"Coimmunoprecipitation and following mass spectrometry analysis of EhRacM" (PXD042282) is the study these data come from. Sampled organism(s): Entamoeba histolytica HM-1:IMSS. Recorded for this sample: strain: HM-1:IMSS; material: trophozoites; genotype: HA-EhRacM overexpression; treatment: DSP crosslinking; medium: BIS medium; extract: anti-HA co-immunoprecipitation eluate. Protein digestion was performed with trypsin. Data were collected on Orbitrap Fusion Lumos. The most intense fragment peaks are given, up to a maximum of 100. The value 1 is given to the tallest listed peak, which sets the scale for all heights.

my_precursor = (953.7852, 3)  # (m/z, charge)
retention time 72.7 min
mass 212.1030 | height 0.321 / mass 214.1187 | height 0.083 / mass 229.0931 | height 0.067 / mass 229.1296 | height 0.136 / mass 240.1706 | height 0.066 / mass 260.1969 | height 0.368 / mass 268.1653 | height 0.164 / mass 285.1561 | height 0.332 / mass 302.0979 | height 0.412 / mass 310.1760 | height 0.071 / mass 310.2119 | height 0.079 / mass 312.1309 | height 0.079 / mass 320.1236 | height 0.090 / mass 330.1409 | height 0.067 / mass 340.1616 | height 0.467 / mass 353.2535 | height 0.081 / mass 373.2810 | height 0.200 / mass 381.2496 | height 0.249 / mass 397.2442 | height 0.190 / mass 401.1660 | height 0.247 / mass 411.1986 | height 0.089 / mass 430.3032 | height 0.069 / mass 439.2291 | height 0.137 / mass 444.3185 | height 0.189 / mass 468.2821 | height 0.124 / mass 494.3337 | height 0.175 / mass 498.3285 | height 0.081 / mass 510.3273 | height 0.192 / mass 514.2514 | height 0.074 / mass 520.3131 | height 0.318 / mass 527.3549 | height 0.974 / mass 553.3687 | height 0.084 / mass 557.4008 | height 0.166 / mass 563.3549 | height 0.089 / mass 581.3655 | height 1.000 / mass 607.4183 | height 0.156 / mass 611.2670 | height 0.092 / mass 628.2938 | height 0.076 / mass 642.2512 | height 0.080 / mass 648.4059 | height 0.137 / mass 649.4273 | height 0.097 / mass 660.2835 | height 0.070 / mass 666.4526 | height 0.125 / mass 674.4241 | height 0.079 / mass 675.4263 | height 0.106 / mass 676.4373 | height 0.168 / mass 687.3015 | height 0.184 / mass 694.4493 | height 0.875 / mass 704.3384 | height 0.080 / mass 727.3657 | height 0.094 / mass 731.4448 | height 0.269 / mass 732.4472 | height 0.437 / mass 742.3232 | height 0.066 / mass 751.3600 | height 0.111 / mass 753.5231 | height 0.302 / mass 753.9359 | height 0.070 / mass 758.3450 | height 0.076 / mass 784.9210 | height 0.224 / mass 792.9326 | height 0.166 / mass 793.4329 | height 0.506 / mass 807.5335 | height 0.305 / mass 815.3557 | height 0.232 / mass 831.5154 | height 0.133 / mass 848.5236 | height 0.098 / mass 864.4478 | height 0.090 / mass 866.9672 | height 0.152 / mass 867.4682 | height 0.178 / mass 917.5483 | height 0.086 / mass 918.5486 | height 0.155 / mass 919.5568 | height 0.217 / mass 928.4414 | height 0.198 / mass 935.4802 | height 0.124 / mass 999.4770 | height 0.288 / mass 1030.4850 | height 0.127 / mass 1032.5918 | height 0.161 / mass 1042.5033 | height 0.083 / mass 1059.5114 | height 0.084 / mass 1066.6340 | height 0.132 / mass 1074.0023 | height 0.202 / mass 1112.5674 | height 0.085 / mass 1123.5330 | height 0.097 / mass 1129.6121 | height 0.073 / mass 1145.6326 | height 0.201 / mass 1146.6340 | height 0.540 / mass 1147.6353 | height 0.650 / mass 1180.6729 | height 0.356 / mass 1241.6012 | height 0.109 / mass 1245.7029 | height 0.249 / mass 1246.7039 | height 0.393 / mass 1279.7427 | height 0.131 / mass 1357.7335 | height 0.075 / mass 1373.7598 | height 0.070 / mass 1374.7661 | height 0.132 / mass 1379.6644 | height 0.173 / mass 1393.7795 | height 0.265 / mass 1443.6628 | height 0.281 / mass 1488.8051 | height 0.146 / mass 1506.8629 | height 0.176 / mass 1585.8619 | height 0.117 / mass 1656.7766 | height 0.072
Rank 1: NAVNNTVSGFAQNVSDEIAIQNNM[Oxidation]HR
Conf.: high, 90%
Could also be: none in contention
Mods: oxidation on M24 | Theoretical neutral mass: 2858.3366 Da | Precursor mass error: -1.0 ppm | Matched intensity: 14% | Bond coverage: 12 of 25 | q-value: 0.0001 | From protein: RNA-binding protein, putative (EHI_053170, C4M3D4) | Position in protein: 236-261 | Organism: Entamoeba histolytica | Neutral mass: 2858.334 Da
Marked peaks: y5+ = 687.3015 | y6+ = 815.3557 | y7+ = 928.4414 | y8+ = 999.4770 | y9+ = 1112.5674 | y10+ = 1241.6012 | y12+ = 1443.6628 | y14+ = 1656.7766 | y18++ = 1030.4850 | y19++ = 1074.0023 | y20++ = 1123.5330 | b3+ = 285.1561 | y6-CH4SO+ = 751.3600 | y7-CH4SO+ = 864.4478 | y8-CH4SO+ = 935.4802 | y12-CH4SO+ = 1379.6644